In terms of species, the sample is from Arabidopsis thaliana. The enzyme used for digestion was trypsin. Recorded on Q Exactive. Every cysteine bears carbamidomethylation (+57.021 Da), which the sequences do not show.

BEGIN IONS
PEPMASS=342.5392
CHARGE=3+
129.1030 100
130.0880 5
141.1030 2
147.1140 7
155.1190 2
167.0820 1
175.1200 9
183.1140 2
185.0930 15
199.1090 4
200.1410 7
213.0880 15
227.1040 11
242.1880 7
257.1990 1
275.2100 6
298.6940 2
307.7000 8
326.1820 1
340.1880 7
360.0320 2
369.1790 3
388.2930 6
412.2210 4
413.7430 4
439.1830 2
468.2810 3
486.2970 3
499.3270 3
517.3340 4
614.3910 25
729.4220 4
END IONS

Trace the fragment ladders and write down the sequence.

In neutral form, the 3+ precursor at m/z 342.5392 has a mass of 1024.596 Da.

Series: y; read from: C-terminus; start: water plus a proton (19.018):
y1 147.1140: +128.0962 = K
y2 275.2100: +128.0960 = K
y3 388.2930: +113.0830 = L/I
y4 517.3340: +129.0410 = E
y5 614.3910: +97.0570 = P
y6 729.4220: +115.0310 = D
Gap between the last y ion and the whole peptide (MH+): 296.18 = a gap (residues unknown)

From the N-terminus, the b series, with one proton (1.007) as its origin:
b2 200.1410: +199.1337 = possibly A + K
b4 412.2210: +212.0800 = possibly D + P

Given the precursor mass, the b ion at 200.1410 and the y ion at 729.4220 break bonds that are 97.05 apart: P

What the steps support is <gap 199.1337>PDPELKK; they leave the rest open. L = Leu or Ile.

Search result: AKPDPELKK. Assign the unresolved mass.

AK weighs 199.132, for the gap of 199.1337.
Its calculated mass is 1024.592 Da, and the precursor gives 1024.596.

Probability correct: 99%
Assigned peaks:
y(1) 147.11
y(2) 275.21
y(3) 388.29
y(4) 517.33
y(5) 614.39
y(5)^2 307.70
y(6) 729.42
y(7)^2 413.74
b(2) 200.14
b(4) 412.22
y(1)-H2O 129.10
y(1)-NH3 130.09
y(2)-H2O 257.20
y(4)-H2O 499.33
y(5)-H2O^2 298.69
b(2)-NH3 183.11
internal PEL 340.19
internal PDPE 439.18